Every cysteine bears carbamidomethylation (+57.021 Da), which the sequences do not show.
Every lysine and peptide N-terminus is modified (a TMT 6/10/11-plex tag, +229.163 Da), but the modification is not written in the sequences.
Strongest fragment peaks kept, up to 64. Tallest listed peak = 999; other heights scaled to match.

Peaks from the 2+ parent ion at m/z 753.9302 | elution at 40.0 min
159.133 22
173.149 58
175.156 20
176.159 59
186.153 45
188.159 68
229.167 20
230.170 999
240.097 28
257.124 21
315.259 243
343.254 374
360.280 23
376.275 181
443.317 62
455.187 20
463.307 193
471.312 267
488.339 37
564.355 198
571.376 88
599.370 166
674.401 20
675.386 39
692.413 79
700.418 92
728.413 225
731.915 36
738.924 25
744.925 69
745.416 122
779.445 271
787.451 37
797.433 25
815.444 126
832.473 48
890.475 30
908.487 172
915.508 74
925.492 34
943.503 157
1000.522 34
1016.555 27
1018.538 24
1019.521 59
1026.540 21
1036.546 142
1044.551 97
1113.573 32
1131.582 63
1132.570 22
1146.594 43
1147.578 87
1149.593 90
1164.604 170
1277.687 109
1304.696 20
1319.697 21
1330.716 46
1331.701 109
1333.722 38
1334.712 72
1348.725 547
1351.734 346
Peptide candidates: {"LQQESQTSK": "confident"}
Modifications: only the fixed ones
Molecular formula: C58[13C]8H113N15[15N]2O22
Calculated mass: 1505.8455 Da
Species: Drosophila melanogaster
Measured neutral mass: 1505.846 Da
Ion assignments: cleaved tag (230.17), b1 (343.25), y5 (779.45), b2 (471.31), a1 (315.26), b4 (728.41), y3 (564.36), y2 (463.31), y1 (376.28), y6 (908.49), y8 (1164.60), b3 (599.37), b6 (943.50), y7 (1036.55), b5 (815.44), precursor-NH3(2+) (745.42), b7 (1044.55), a4 (700.42), a3 (571.38), y8-NH3 (1147.58), y4 (692.41), a6 (915.51), precursor-H2O(2+) (744.93), b8 (1131.58), a2 (443.32), y7-NH3 (1019.52), y8-H2O (1146.59), y4-NH3 (675.39), a5 (787.45), b6-H2O (925.49), b8-H2O (1113.57), y6-H2O (890.48), a7 (1016.56), b5-H2O (797.43), y7-H2O (1018.54), QQ internal (257.12), b7-H2O (1026.54), y4-H2O (674.40)

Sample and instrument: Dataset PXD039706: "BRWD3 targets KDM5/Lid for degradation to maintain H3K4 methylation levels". Species of origin: Drosophila melanogaster. The sample: material: embryos; time: 18-24 h after egg laying; extract: anti-HA immunoprecipitation; mixed conditions: BRWD3-HA IP and Oregon-R control IP, 3 replicates each. Cleavage enzyme: trypsin. The instrument in this experiment was Orbitrap Fusion; ions were fragmented by HCD.